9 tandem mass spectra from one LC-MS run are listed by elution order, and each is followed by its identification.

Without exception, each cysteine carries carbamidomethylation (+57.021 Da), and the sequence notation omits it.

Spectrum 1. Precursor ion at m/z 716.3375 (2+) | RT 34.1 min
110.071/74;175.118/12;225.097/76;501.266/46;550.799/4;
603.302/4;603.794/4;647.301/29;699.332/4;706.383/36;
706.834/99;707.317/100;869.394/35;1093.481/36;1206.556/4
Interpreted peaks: 175.118 is y1 | 603.302 is y4 | 869.394 is y6 | 1093.481 is y8 | 1206.556 is y9 | 603.794 is y9^2+ | 647.301 is y10^2+ | 225.097 is b2 | 699.332 is b6 | 706.834 is parent-18^2+ | 707.317 is parent-17^2+ | 110.071 is imm(H)
Best match: HSLSHHENWQR as its M+1 isotope
Est. probability: 0.99

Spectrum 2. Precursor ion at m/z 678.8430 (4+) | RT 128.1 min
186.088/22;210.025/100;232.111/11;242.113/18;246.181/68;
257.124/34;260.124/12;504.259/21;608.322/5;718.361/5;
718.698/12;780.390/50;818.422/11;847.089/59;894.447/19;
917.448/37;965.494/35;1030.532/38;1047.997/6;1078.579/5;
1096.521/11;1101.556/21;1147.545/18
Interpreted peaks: 246.181 is y2 | 894.447 is y8 | 965.494 is y9 | 1078.579 is y10 | 608.322 is y11^2+ | 718.361 is y19^3+ | 780.390 is y20^3+ | 847.089 is y22^3+ | 260.124 is b3 | 242.113 is b3-18 | 718.698 is y19^3+ isotope
Best match: TASLWSNHAERDKHIASADFLDVK as its M+1 isotope
Est. probability: 0.85

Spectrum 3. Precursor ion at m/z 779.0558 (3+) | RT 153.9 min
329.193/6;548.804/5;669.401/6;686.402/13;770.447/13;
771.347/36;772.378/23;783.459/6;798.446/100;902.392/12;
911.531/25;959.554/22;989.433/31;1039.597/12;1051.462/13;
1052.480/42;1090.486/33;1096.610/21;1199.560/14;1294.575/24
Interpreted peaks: 902.392 is y8 | 989.433 is y9 | 1090.486 is y10 | 1294.575 is y12 | 669.401 is b7 | 798.446 is b8 | 911.531 is b9 | 1039.597 is b10 | 1096.610 is b11 | 548.804 is b11^2+ | 770.447 is a8 | 772.378 is parent-18^3+
Best match: RITLGGAELQGFTSMGSDDHIK as its M+2 isotope
Est. probability: 0.90

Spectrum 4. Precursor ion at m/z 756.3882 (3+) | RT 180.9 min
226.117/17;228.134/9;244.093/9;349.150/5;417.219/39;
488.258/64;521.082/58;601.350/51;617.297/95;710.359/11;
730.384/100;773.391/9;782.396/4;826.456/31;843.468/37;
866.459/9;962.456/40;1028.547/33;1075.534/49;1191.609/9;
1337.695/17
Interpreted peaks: 417.219 is y4 | 488.258 is y5 | 617.297 is y6 | 730.384 is y7 | 843.468 is y8 | 1028.547 is y10 | 1191.609 is y11 | 710.359 is y13^2+ | 962.456 is b9 | 1075.534 is b10 | 244.093 is int(DQ) | 349.150 is int(YGQ)
Best match: KAYGADQLDIYGQLIEAGQGR as its M+1 isotope
Est. probability: 0.90

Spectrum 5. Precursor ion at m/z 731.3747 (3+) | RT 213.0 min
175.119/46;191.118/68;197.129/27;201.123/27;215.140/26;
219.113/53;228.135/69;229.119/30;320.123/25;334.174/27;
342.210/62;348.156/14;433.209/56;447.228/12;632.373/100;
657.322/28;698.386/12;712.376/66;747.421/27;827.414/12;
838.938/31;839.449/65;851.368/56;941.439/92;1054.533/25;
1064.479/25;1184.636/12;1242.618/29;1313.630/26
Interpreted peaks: 175.119 is y1 | 712.376 is y6 | 827.414 is y7 | 941.439 is y8 | 1054.533 is y9 | 1242.618 is y11 | 1313.630 is y12 | 657.322 is y12^2+ | 433.209 is b4 | 342.210 is y3-17 | 320.123 is int(GFD) | 334.174 is int(LGY)
Best match: LGFDLGYIASTLNN(+0.98)HTDIAR
Est. probability: 0.85
Alternatives: LGFDLGYIASTLN(+0.98)NHTDIAR, probability 0.05
Positional isomers that this scan does not fully resolve.

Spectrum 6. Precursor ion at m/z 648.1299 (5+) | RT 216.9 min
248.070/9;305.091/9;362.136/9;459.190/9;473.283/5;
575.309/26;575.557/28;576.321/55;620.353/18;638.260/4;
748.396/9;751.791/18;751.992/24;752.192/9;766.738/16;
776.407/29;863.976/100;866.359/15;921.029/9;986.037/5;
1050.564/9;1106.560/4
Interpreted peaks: 776.407 is y7 | 863.976 is y16^2+ | 576.321 is y16^3+ | 986.037 is y18^2+ | 1050.564 is y19^2+ | 766.738 is y21^3+ | 248.070 is b2 | 305.091 is b3 | 638.260 is b6 | 866.359 is b8 | 362.136 is int(TEM) | 459.190 is int(PTEM)
Best match: SCGVSFLDAPTEMLPAALHYLGKPTDSTKK as its M+2 isotope
Est. probability: 0.90

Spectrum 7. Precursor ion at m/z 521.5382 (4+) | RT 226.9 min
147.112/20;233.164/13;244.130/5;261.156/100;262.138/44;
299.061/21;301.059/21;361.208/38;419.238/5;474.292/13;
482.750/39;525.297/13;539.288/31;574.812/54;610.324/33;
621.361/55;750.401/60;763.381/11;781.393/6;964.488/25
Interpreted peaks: 147.112 is y1 | 262.138 is y2 | 361.208 is y3 | 474.292 is y4 | 621.361 is y5 | 750.401 is y6 | 964.488 is b8 | 482.750 is b8^2+ | 539.288 is b9^2+ | 574.812 is b10^2+ | 610.324 is b11^2+ | 244.130 is y2-18
Best match: KLLHPMDEIAAIEFLVDK as its M+1 isotope
Est. probability: 0.99

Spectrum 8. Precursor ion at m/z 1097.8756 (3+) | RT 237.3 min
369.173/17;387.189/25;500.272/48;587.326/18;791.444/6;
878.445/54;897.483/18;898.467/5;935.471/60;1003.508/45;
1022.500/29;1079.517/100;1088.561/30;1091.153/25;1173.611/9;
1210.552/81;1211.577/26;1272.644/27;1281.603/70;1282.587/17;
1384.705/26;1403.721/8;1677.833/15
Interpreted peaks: 587.326 is y6 | 878.445 is y9 | 935.471 is y10 | 1022.500 is y11 | 1079.517 is y12 | 1210.552 is y13 | 1281.603 is y14 | 387.189 is b4 | 500.272 is b5 | 1384.705 is b14 | 369.173 is b4-18
Best match: DASLIITGNGDVVEPEDGLIAMGSGGAYAQAAAR as its M+2 isotope
Est. probability: 0.90

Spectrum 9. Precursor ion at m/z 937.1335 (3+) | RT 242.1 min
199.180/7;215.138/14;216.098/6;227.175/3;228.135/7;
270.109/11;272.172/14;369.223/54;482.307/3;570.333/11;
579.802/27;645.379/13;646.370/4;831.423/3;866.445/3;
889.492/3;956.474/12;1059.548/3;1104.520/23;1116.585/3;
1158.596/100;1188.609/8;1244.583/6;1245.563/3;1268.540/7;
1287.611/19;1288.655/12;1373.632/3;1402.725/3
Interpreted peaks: 272.172 is y2 | 369.223 is y3 | 482.307 is y4 | 889.492 is y7 | 1158.596 is y10 | 579.802 is y10^2+ | 227.175 is b2 | 831.423 is b7 | 1104.520 is b10 | 199.180 is a2 | 215.138 is int(TL) | 216.098 is int(QS) | 270.109 is int(PGD)
Best match: ILAEFEQSGEW(+15.99)TLEPGDMLYLPPR as its M+2 isotope
Est. probability: 0.90

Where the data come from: This sample is of Pseudomonas putida KT2440 origin. The protease used was trypsin. Which instrument? LTQ Orbitrap XL.